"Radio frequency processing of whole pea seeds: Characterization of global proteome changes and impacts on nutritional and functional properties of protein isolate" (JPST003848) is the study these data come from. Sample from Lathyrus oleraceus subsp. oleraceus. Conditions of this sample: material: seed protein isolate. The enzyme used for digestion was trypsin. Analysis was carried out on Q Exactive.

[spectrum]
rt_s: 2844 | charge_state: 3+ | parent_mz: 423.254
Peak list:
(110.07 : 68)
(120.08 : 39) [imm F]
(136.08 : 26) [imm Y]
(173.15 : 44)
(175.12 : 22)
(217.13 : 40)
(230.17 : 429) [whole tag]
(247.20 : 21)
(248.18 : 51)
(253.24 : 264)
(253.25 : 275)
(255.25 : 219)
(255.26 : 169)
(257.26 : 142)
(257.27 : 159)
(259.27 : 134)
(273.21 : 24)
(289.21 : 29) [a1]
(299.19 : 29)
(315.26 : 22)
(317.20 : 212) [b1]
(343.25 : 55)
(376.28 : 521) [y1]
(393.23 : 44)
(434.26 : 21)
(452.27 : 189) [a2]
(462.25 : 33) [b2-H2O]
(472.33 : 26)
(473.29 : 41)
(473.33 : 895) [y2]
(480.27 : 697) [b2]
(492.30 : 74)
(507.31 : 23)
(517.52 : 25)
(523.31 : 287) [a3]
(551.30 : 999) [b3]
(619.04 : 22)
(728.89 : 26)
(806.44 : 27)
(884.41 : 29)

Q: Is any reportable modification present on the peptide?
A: Yes, as follows: a TMT 6/10/11-plex tag on the N-terminus and a TMT 6/10/11-plex tag on K7.

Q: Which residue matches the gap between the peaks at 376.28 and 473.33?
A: Gap: 97.05 | Match: proline (P) | Residue mass: 97.05

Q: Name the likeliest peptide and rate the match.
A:
* [TMT6plex]-SYAPFPK[TMT6plex]: 0.95